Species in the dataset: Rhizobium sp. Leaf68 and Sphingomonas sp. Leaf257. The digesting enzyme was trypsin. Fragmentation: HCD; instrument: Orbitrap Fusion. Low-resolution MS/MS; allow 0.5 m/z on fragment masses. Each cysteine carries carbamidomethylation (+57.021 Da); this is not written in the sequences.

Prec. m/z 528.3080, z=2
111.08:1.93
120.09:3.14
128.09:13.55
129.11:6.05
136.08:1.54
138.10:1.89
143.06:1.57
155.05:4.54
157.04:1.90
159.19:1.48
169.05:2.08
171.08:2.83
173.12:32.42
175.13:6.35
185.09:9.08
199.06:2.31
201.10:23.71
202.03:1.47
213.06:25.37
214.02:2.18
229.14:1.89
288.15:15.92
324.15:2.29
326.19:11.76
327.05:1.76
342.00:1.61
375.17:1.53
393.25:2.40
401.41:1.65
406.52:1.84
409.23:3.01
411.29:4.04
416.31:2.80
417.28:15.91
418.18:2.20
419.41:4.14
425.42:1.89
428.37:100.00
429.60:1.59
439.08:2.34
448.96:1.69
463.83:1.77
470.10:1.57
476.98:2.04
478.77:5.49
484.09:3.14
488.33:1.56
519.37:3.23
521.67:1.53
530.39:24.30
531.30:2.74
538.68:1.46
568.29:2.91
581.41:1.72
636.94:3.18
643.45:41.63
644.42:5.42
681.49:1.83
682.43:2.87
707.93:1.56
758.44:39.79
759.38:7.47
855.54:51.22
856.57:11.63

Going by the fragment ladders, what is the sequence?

Since the precursor at m/z 528.3080 has charge 2+, its neutral mass is 1054.601 Da.

y ions: C-terminus first, starting mass water plus a proton (19.018):
y1 175.13: +156.11 = R
y2 288.15: +113.02 = L/I
y3 417.28: +129.13 = E
y4 530.39: +113.11 = L/I
y5 643.45: +113.06 = L/I
y6 758.44: +114.99 = D
y7 855.54: +97.10 = P
Gap from the last y ion to MH+: 200.07 = perhaps A + E, or L/I + S, or T + V (order unknown)

That gives [200.07 Da]PDLLELR; these steps do not settle the rest. I and L are not distinguished.

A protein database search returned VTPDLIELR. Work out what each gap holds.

The gap of 200.07 is VT, calculated 200.116.
Calculated mass 1054.602 Da; observed 1054.601 Da.

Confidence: 99%
Matched peaks: 173.12 (a2) | 175.13 (y1) | 201.10 (b2) | 288.15 (y2) | 417.28 (y3) | 418.18 (y3 M+1) | 428.37 (y7^2+) | 478.77 (y8^2+) | 519.37 (parent-18^2+) | 530.39 (y4) | 531.30 (y4 M+1) | 643.45 (y5) | 644.42 (y5 M+1) | 758.44 (y6) | 759.38 (y6 M+1) | 855.54 (y7) | 856.57 (y7 M+1)